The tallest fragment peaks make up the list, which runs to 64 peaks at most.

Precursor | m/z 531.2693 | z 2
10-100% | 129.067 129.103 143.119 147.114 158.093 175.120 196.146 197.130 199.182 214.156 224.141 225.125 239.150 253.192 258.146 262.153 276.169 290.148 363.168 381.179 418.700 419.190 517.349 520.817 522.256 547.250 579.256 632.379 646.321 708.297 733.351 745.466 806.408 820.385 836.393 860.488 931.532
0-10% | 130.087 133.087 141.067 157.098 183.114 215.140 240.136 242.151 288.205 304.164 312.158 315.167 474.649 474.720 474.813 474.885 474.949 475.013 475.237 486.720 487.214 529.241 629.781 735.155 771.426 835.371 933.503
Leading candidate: QLSSVQEDR
P(correct): 0.99
Mods: none
Molecular formula: C42H72N14O18
Monoisotopic mass: 1060.5149 Da
Cleavages seen: 7 of 8
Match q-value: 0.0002
From protein: Condensin-2 complex subunit H2 (NCAPH2, Q6IBW4)
Residues: 93-101
Taxon: Homo sapiens
Precursor neutral mass: 1060.524 Da
Annotated peaks: y1-17 158.093; y1 175.120; a2 214.156; b2-18 224.141; b2-17 225.125; b2 242.151; y2 290.148; b3-17 312.158; y3 419.190; y4-18 529.241; y4 547.250; y5 646.321; y6 733.351; y7 820.385
Another precursor seems to contribute: KADIDLTKR (2+), giving b3 315.167; y4 517.349; y5 632.379; y6 745.466; y7 860.488; y8 931.532

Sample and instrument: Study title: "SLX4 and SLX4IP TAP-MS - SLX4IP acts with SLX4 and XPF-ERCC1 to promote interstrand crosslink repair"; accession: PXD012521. Material from Homo sapiens was analysed. Conditions of this sample: strain: HEK293T; material: cells; treatment: untreated; extract: tandem affinity purification (streptavidin and S-protein beads). Digested with trypsin. Instrument: Q Exactive (fragmentation by HCD).